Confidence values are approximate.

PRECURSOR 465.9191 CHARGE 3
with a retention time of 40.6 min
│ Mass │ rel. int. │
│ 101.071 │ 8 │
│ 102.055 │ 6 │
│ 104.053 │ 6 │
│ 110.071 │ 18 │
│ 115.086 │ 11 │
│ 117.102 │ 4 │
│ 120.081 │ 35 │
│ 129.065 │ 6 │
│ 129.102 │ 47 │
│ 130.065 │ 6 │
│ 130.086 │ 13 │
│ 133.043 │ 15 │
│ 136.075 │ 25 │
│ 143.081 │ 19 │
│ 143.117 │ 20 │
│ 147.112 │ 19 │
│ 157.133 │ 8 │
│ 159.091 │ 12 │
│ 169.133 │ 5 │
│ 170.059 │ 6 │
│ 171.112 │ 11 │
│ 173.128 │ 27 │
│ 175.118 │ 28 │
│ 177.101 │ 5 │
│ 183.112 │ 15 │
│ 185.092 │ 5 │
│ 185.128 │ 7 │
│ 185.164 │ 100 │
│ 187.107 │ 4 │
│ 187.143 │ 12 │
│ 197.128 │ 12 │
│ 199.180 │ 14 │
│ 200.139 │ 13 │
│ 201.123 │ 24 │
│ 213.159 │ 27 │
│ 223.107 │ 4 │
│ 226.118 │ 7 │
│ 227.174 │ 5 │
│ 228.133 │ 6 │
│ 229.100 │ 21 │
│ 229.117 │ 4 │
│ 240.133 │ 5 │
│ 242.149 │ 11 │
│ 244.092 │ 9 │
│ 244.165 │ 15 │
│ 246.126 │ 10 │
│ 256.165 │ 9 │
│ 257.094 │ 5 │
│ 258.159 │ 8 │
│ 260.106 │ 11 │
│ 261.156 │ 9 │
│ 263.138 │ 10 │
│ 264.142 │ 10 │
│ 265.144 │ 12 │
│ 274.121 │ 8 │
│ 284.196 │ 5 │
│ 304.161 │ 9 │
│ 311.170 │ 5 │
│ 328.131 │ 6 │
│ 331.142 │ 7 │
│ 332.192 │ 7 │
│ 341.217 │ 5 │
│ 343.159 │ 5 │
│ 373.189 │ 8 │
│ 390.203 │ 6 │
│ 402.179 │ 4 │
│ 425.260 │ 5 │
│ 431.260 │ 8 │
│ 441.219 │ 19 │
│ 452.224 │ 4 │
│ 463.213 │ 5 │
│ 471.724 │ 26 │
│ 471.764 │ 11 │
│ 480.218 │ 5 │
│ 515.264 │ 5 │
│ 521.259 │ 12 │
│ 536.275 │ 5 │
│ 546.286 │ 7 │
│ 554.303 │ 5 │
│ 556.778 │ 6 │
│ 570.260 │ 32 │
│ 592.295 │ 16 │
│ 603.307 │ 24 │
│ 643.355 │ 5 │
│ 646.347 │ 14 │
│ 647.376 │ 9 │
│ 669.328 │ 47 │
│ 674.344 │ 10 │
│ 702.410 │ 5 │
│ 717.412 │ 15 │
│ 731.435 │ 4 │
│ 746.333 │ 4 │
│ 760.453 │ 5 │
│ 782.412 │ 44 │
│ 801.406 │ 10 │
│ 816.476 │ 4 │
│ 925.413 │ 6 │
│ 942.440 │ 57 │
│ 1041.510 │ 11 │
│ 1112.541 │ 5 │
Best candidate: VIAAVC(cam)LVEHER
How sure: 0.99
Modified residues: carbamidomethylation on C6 | Formula: C60H102N18O18S | Precursor mass error: +1.0 ppm | Intensity explained: 41% | Bonds covered: 10 of 11 | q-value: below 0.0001 | Protein: Protein diaphanous homolog 2-like isoform X1 (LOC116294643, A0A6P8HZV1)
Identified fragments: [(102.055, "immonium E"), (110.071, "immonium H"), (133.043, "immonium C(cam)"), (175.118, "y1"), (185.164, "a2"), (213.159, "b2"), (242.149, "internal AAV"), (256.165, "internal IAA"), (284.196, "b3"), (304.161, "y2"), (331.142, "internal AVC(cam)"), (373.189, "internal VC(cam)L"), (402.179, "internal AAVC(cam)"), (441.219, "y3"), (463.213, "y7-NH3^2"), (471.724, "y7^2"), (521.259, "y8^2"), (556.778, "y9^2"), (570.260, "y4"), (592.295, "y10^2"), (669.328, "y5"), (782.412, "y6"), (925.413, "y7-NH3"), (942.440, "y7"), (1041.510, "y8"), (1112.541, "y9")]

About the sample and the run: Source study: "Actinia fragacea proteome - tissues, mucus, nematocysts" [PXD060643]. The sample was obtained from Actinia fragacea. Proteolysis was carried out with trypsin. The instrument in this experiment was Q Exactive HF.